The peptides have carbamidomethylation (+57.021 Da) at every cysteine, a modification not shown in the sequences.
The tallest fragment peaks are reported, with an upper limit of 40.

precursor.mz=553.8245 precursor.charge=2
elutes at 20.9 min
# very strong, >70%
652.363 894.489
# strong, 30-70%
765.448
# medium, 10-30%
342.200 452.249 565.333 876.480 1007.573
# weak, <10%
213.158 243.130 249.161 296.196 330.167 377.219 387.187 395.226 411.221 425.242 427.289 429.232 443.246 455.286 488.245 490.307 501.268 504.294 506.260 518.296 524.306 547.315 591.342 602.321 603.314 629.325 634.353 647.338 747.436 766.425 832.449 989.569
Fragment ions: 395.226 y3 +FTK, 452.249 y4 +G, 565.333 y5 +L, 652.363 y6 +S, 765.448 y7 +L, 894.489 y8 +E, 1007.573 y9 +L, 504.294 y9^2, 213.158 b2 +VL, 342.200 b3 +E, 455.286 b4 +L, 377.219 y3-H2O, 634.353 y6-H2O, 747.436 y7-H2O, 876.480 y8-H2O, 989.569 y9-H2O, 524.306 b5-H2O, 427.289 a4, 330.167 internal ELS, 443.246 internal LELS
Best candidate: VLELSLGFTK
P(correct): 0.99
Next best: none in contention
PTMs: none
Elemental formula: C52H87N11O15
Calculated mass: 1105.6383 Da
Precursor mass error: -3.5 ppm
Backbone bonds with an ion: 7 of 9
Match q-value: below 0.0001
From protein: Protein MON2 (MON2, P48563)
Protein positions: 1625-1634
Precursor neutral mass: 1105.634 Da

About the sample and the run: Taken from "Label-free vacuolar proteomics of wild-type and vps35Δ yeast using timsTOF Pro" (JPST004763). The sample was prepared from Saccharomyces cerevisiae. Vacuoles were isolated from wild-type and vps35 deletion Saccharomyces cerevisiae grown to stationary phase and analysed by label-free proteomics. The aim was to identify retromer cargoes that accumulate in vacuoles when the retromer subunit Vps35 is missing. The sample: strain: BY4741; material: isolated vacuoles; genotype: vps35 deletion; time: stationary phase. Digestion was done with trypsin. Measurements were performed with timsTOF Pro as the instrument.